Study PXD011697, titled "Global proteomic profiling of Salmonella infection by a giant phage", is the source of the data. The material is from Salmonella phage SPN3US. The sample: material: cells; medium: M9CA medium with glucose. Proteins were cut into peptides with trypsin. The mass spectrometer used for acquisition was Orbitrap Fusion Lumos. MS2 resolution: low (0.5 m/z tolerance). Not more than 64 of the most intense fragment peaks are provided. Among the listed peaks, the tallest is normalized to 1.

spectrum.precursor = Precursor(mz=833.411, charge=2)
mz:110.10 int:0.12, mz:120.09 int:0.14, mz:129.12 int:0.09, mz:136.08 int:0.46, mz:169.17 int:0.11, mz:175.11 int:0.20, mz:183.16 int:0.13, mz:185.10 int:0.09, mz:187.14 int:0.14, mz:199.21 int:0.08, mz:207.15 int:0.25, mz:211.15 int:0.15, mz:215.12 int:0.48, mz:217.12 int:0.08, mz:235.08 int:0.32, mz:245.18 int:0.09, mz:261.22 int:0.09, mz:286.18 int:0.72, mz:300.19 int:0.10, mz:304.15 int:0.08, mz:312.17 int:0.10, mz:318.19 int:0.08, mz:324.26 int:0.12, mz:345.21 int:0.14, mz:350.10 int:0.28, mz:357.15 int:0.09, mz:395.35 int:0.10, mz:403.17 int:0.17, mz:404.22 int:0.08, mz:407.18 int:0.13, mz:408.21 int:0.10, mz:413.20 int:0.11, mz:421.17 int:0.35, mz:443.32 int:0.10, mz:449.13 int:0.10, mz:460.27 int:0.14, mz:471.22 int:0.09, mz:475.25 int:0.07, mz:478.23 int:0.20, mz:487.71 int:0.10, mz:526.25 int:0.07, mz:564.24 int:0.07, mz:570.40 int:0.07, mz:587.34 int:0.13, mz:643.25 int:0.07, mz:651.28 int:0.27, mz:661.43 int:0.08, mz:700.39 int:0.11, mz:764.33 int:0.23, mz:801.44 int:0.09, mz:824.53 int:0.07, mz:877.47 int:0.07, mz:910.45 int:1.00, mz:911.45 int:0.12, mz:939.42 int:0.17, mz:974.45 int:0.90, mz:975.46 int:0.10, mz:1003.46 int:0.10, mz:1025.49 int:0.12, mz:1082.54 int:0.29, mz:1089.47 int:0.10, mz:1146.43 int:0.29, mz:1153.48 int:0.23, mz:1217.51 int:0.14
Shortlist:
1. VDAYAGDPILSLM(ox)ER | 99%
Formula: C72H116N18O25S; Explained intensity: 43%; Bonds covered: 12 of 14; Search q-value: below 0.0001; Neutral mass: 1664.807 Da
Identified fragments: imm Y = 136.08; y1 = 175.11; a2 = 187.14; b2 = 215.12; b3 = 286.18; y2 = 304.15; a4 = 421.17; b4 = 449.13; y8(2+) = 487.71; y4 = 564.24; y5 = 651.28; y6 = 764.33; prec-H2O(2+) = 824.53; y7 = 877.47; y8 = 974.45; y8+i = 975.46; y9 = 1089.47; y10 = 1146.43; y11 = 1217.51